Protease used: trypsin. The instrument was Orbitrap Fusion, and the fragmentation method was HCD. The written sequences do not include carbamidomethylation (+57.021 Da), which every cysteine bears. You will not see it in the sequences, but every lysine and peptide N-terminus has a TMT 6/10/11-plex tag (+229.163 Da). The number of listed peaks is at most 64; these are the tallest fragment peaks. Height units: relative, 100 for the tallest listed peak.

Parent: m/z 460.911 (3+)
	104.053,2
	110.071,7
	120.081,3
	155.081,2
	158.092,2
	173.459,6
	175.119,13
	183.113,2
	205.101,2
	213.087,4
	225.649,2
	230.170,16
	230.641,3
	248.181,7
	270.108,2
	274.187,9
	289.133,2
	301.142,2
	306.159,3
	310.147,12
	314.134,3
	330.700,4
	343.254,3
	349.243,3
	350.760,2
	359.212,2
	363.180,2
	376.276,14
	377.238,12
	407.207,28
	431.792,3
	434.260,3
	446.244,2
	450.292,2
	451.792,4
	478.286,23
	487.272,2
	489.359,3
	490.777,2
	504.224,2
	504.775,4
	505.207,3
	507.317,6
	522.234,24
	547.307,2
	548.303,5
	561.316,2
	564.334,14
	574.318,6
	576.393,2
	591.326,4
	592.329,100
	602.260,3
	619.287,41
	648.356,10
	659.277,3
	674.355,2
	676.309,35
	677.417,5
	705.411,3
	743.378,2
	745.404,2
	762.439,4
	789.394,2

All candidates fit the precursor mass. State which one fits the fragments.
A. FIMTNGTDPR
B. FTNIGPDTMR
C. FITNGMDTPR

B, peptide FTNIGPDTMR. Matched b and y ions per candidate: 2 for A, 13 for B and 7 for C.

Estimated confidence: confident, 99%
Fragment ions: 592.329 [b3]; 619.287 [y5]; 676.309 [y6]; 407.207 [y3]; 522.234 [y4]; 478.286 [b2]; 230.170 [whole tag]; 564.334 [a3]; 175.119 [y1]; 377.238 [b1]; 310.147 [y5 2+]; 574.318 [b3-H2O]; 677.417 [a4]; 762.439 [b5]; 213.087 [internal PD]; 705.411 [b4]; 349.243 [a1]; 306.159 [y2]; 314.134 [internal PDT]; 602.260 [y5-NH3]; 120.081 [immonium F]; 659.277 [y6-NH3]; 505.207 [y4-NH3]; 289.133 [y2-NH3]; 745.404 [b5-NH3]; 158.092 [y1-NH3]; 789.394 [y7]; 504.224 [y4-H2O]; 301.142 [y5-H2O 2+]; 270.108 [internal GPD]; 450.292 [a2]; 155.081 [internal GP]; 104.053 [immonium M]